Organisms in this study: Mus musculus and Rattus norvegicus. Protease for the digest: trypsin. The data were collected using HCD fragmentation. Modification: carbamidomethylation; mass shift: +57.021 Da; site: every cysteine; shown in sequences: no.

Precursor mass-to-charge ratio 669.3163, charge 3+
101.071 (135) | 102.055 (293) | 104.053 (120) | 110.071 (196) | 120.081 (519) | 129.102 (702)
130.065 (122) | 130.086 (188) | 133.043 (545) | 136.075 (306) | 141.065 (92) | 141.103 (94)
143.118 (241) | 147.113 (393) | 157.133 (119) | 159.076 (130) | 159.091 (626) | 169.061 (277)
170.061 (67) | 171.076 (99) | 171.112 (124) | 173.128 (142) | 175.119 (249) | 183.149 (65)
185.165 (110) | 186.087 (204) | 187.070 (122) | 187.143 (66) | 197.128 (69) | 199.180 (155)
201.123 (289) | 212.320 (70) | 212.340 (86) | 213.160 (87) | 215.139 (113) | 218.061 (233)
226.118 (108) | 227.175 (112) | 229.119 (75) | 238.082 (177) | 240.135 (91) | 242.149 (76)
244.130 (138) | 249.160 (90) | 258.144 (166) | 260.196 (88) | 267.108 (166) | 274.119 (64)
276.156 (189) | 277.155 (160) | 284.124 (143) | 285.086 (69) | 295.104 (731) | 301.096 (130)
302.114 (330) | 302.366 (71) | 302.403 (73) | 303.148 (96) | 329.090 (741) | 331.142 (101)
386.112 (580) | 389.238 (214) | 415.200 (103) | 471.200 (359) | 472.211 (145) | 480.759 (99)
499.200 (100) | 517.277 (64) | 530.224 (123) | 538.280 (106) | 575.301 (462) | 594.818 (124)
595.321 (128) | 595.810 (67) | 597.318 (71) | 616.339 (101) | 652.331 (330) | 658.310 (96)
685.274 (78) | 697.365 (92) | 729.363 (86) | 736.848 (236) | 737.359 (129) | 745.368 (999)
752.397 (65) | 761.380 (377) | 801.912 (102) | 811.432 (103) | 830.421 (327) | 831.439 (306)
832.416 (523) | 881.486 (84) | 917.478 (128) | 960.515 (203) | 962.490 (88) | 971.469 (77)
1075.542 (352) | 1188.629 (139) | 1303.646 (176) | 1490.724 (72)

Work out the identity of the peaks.
- y1, 147.113
- y2, 276.156
- y3, 389.238
- y5, 575.301
- y6, 761.380
- y7, 832.416
- y8, 960.515
- y8^2+, 480.759
- y9, 1075.542
- y9^2+, 538.280
- y10, 1188.629
- y10^2+, 594.818
- y11, 1303.646
- y11^2+, 652.331
- y12^2+, 745.368
- y13^2+, 801.912
- y14^2+, 830.421
- b2, 187.070
- y1-H2O, 129.102
- y1-NH3, 130.086
- y2-H2O, 258.144
- y2-NH3^2+, 130.065
- y12-NH3^2+, 736.848
- b2-H2O, 169.061
- b3-H2O, 329.090
- b4-H2O, 386.112
- b5-H2O, 499.200
- b6-H2O, 685.274
- a1, 102.055
- a2, 159.076
- int GI-CO, 143.118
- int GI, 171.112
- int DI-CO, 201.123
- int GC, 218.061
- int DI, 229.119
- int DK, 244.130
- int WD-CO, 274.119
- int WD, 302.114
- int CGI, 331.142
- int IWD, 415.200
- int GIWD, 472.211
- int WDID, 530.224
- immonium C(cam), 133.043
- immonium W, 159.091
- b2-H2O M+1, 170.061
- y10^2+ M+1, 595.321
- y12-NH3^2+ M+1, 737.359

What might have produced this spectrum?
  EGCGIWDIDKAWGELEK 0.99